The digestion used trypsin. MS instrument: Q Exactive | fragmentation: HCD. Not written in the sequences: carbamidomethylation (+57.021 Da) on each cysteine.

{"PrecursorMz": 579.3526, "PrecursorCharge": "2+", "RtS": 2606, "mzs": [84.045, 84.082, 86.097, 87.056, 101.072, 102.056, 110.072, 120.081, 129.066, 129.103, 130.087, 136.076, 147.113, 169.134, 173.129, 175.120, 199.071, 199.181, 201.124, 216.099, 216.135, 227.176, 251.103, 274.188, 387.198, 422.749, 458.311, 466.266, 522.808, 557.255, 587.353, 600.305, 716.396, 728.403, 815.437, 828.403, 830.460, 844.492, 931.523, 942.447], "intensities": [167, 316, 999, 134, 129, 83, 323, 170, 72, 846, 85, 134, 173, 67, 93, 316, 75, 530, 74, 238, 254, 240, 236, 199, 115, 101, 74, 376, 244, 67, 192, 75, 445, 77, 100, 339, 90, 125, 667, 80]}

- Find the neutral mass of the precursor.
  The value is 1156.691 Da, the product of (m/z − 1.00728) and 2.

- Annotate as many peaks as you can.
  imm. E-H2O 84.045, imm. K-NH3 84.082, imm. L/I 86.097, imm. E 102.056, int LS-CO 173.129, y1 175.120, a2 199.181, int LS 201.124, int SK 216.135, b2 227.176, y7²⁺ 422.749, y4 458.311, y8²⁺ 466.266, y9²⁺ 522.808, y5 587.353, y6 716.396, y7 844.492, y8 931.523

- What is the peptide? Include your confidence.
  ILSKEEAVLR (prob. 99%)

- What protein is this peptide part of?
  Fumarylacetoacetase (NEMVEDRAFT_v1g241460, A7RY01), residues 88 to 97.

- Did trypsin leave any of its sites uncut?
  The count is 1, after K4.